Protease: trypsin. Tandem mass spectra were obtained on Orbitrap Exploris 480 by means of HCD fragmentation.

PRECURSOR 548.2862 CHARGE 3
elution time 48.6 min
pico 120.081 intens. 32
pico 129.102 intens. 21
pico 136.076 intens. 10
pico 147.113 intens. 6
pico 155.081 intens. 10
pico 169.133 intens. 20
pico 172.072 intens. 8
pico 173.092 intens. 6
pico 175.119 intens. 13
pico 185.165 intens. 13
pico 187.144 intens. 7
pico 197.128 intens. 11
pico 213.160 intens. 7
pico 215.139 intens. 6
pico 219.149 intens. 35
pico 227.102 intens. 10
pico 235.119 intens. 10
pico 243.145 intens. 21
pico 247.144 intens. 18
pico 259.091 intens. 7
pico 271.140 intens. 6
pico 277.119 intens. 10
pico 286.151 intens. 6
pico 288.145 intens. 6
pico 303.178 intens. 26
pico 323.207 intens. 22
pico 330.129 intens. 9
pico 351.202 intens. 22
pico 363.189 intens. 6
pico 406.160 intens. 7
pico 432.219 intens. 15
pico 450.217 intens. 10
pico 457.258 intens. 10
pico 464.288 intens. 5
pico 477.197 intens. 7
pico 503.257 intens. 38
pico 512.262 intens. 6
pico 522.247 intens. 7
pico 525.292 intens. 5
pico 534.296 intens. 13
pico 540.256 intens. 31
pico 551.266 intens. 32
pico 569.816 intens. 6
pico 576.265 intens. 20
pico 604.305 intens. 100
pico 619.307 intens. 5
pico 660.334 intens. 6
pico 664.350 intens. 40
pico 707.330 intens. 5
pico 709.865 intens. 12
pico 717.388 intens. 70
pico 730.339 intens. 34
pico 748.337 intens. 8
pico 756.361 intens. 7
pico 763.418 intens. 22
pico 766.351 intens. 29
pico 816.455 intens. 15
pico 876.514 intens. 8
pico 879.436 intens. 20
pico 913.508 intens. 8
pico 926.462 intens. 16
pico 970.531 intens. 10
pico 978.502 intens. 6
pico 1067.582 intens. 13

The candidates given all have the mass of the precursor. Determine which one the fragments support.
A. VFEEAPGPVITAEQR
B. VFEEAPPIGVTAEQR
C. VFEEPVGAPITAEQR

A - VFEEAPGPVITAEQR. The matched b and y ions number 17 for A, 11 for B and 9 for C.

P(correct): 99%
Fragment annotation:
120.081 imm F
155.081 internal PG
169.133 internal PV-CO
173.092 internal TA
175.119 y1
185.165 internal VI-CO
187.144 internal IT-CO
197.128 internal PV
213.160 internal VI
215.139 internal IT
219.149 a2
247.144 b2
259.091 internal EE
277.119 internal FE
286.151 y2-NH3
303.178 y2
330.129 internal EEA
351.202 internal PGPV
406.160 internal FEE
432.219 y3
457.258 y8 2+
464.288 internal PGPVI
477.197 internal FEEA
503.257 y4
525.292 y10-H2O 2+
534.296 y10 2+
569.816 y11 2+
576.265 b5
604.305 y5
717.388 y6
730.339 b7
816.455 y7
913.508 y8
926.462 b9
970.531 y9
1067.582 y10
Another precursor seems to contribute: HPAAYPELVITSSEK, charge 3, m/z 547.95; its peaks: y1 147.113, b2 235.119, y3 363.189, y4 450.217, b5 540.256, y5 551.266, y6 664.350, y7 763.418, b7 766.351, b8 879.436, b9 978.502